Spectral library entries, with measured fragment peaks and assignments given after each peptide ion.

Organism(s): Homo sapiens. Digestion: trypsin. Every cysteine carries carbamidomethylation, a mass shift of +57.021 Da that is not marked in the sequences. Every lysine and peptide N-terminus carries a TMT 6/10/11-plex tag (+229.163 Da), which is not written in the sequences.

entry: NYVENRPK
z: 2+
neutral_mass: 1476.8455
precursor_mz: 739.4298
mz: [155.126,159.133,173.150,176.160,186.153,188.160,230.170,247.197,271.151,316.218,344.213,376.277,473.329,479.281,507.276,560.799,578.356,606.343,709.419,718.421,726.444,730.917,735.388,743.473,849.431,855.497,866.453,872.523,954.561,963.502,971.592,988.515,1005.529,1120.603,1134.649,1231.673,1248.693,1302.705,1305.707,1319.725]
RelativeIntensity: [7,7,11,9,3,9,100,4,4,10,56,10,74,22,40,13,7,28,4,7,15,39,25,43,13,4,12,8,4,17,18,9,11,9,25,10,20,21,22,54]
annotation: [null,null,null,null,null,null,"intact tag",null,"internal NR","a1","b1","y1","y2","a2","b2",null,"a3","b3",null,null,"y4-NH3","precursor-NH3 2+","b4","y4","b5","y5-NH3",null,"y5","y6-NH3",null,"y6",null,"b6",null,"y7",null,null,null,null,null]
Assignment confidence: 0.99

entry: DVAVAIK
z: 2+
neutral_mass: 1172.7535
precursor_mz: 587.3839
mz: [102.055,120.081,173.150,175.119,176.160,186.153,188.160,215.140,217.060,229.166,230.170,234.087,243.133,248.181,270.182,273.212,345.197,367.228,376.276,416.271,444.266,465.803,473.327,479.802,487.306,489.361,515.302,560.396,600.867,613.360,614.371,659.466,685.408,730.504,760.411,770.493,798.496,829.571,944.597,1015.640]
RelativeIntensity: [6,6,7,8,7,8,10,3,12,3,100,2,3,3,3,12,68,5,62,23,34,3,3,3,8,30,59,42,4,6,55,20,54,19,3,3,18,17,7,16]
annotation: [null,null,null,null,null,null,null,null,null,null,"intact tag",null,null,null,"internal VAV",null,"b1",null,"y1","a2","b2",null,null,null,"a3","y2","b3","y3",null,null,"b4","y4","b5","y5",null,"a6","b6","y6",null,null]
Assignment confidence: 0.99

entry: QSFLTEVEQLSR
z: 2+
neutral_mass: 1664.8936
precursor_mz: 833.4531
mz: [101.071,102.055,112.087,158.092,175.119,176.160,188.160,201.124,230.170,245.124,247.197,258.108,262.151,330.234,358.230,417.266,445.260,503.293,564.334,574.315,592.329,632.334,705.413,731.401,788.448,806.460,860.448,907.511,917.481,935.504,961.491,1034.569,1074.578,1163.616,1221.646,1291.666,1308.680,1436.729,1490.766,1507.776]
RelativeIntensity: [11,12,11,17,46,16,12,10,100,18,17,10,15,57,73,14,37,50,18,10,46,11,53,31,13,21,15,11,13,76,34,22,24,31,24,13,62,16,12,43]
annotation: ["Q immonium","E immonium","R-NH3 immonium","y1-NH3","y1",null,null,"internal LS","intact tag","y2-NH3",null,"internal EQ","y2","a1","b1","a2","b2","y4","a3","b3-H2O","b3","y5","b4","y6","b5-H2O","b5","y7","a6",null,"b6","y8","b7","y9","b8","y10","b9","y11",null,null,null]
Assignment confidence: 0.99

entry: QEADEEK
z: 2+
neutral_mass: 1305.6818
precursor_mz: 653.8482
mz: [110.071,173.149,175.156,186.153,188.160,221.095,230.170,247.197,330.234,330.270,358.228,376.276,432.264,459.277,487.270,490.320,505.320,508.170,529.280,558.306,572.292,601.354,616.347,634.362,673.335,749.385,774.384,778.407,802.379,820.423,903.430,931.424,948.454,949.453,990.426,1060.496,1077.524,1131.543,1134.544,1148.564]
RelativeIntensity: [5,8,5,4,9,6,100,5,18,2,29,29,5,8,28,2,16,5,10,8,11,2,5,26,39,9,2,8,14,14,6,17,2,24,1,3,11,8,6,21]
annotation: [null,null,null,null,null,null,"intact tag",null,"a1",null,"b1","y1",null,"a2","b2",null,"y2",null,null,"b3",null,null,"y3-H2O","y3","b4","y4","a5",null,"b5","y5","a6","b6",null,"y6",null,null,null,null,null,null]
Assignment confidence: 0.99